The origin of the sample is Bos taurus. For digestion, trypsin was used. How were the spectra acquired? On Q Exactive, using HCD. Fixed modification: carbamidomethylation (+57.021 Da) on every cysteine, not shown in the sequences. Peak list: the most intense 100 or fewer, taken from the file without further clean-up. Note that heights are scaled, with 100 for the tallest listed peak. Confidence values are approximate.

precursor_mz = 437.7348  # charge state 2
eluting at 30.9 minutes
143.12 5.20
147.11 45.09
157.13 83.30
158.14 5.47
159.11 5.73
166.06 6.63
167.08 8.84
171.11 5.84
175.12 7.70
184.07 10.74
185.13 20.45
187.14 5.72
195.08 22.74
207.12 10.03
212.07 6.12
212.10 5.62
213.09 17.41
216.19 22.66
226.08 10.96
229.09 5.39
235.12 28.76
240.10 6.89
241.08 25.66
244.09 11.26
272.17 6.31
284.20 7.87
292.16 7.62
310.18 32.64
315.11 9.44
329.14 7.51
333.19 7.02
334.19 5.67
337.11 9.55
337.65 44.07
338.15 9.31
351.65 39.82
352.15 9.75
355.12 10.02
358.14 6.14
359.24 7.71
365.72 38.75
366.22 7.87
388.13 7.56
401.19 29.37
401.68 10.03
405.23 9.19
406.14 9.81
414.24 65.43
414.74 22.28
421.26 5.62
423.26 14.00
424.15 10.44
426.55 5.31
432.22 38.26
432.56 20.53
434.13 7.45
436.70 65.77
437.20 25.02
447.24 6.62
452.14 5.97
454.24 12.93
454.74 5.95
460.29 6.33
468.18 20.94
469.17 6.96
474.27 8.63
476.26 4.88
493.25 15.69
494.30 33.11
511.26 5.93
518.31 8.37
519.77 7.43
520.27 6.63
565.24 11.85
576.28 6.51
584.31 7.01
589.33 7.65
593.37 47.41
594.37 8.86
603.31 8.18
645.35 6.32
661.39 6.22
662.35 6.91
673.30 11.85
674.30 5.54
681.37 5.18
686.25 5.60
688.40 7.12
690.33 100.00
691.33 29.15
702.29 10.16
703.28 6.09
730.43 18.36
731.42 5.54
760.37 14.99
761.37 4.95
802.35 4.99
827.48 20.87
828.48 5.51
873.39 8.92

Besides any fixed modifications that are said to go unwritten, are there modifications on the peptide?
Nope.

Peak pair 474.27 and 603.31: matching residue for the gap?
Peak-to-peak difference 129.04; matches glutamate (E), residue mass 129.04.

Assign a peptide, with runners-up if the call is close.
ALSEDAIR
Certainty: very strong, 98%
Not ruled out: none close

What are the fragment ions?
- y1, 175.12
- y3, 359.24
- y4, 474.27
- y5, 603.31
- b2, 185.13
- a2, 157.13
- a2 iso1, 158.14
Another precursor seems to contribute: QENNPHVALYK [z=3] - y1 147.11, y2 310.18, y3 423.26, y4 494.30, y5 593.37, y6 730.43, y7 827.48